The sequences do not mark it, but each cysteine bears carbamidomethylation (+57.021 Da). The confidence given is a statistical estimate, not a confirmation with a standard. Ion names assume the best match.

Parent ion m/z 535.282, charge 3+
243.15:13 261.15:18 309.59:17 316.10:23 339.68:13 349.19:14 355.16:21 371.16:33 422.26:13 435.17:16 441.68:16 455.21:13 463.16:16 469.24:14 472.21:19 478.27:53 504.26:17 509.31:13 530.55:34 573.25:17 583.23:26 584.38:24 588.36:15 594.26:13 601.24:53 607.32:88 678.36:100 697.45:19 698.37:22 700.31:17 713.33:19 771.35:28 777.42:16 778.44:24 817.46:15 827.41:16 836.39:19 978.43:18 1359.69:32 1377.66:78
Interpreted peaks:
mz,ion
678.36,y6
607.32,y5
1377.66,y13
601.24,int(PGTDTE)
371.16,int(PGTD)
698.37,b7
472.21,int(PGTDT)
504.26,y9²⁺
777.42,y7
827.41,b8
339.68,y6²⁺
Candidate: ILPGTDTEVANAFQK (90%)
Molecular formula: C71H114N18O24; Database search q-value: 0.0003; Source protein: Dihydrolipoyl dehydrogenase (CCNA_00346, A0A0H3C3C8); Protein positions: 209-223; Species: Caulobacter vibrioides; Observed mass: 1602.824 Da

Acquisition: Species sampled: Caulobacter vibrioides NA1000. Experimental condition: strain: NA1000; medium: PYE. Proteins were cut into peptides with trypsin. Which instrument? timsTOF Pro.